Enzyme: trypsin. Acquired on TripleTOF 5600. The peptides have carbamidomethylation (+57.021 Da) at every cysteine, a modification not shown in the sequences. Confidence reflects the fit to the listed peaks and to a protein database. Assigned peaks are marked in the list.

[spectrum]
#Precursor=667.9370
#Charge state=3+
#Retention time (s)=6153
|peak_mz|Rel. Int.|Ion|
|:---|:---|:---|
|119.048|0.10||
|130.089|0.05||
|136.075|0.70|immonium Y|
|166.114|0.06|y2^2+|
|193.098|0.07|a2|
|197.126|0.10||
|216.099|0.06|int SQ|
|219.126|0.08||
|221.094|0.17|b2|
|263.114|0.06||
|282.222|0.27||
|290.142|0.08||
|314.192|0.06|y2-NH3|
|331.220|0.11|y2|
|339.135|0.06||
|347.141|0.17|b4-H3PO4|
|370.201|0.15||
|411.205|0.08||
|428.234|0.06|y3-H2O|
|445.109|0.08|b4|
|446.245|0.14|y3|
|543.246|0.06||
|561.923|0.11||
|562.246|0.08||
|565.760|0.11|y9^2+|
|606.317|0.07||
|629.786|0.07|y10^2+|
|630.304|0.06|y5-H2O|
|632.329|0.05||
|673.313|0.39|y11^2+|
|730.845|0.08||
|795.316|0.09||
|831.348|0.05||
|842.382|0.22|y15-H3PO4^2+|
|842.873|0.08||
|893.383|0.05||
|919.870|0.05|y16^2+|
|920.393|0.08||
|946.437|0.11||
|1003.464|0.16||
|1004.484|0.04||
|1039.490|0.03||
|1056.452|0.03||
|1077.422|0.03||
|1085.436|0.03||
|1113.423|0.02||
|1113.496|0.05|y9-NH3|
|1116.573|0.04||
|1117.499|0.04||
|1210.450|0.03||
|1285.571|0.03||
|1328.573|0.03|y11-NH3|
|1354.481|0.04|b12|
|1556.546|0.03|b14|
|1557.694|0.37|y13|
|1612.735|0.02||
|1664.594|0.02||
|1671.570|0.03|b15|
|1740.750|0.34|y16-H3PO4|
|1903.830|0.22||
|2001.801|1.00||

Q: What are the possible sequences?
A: YGGS[Phospho]PDSQGYVYSDDRR - 99%

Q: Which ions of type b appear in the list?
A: b2, b4, b12, b14 and b15.

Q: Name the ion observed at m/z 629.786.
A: The ion observed at m/z 629.786 is y10^2+. It represents the last 10 residues (QGYVYSDDRR), charge 2+.

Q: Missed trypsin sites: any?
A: The chain stayed uncut after R16, which makes 1.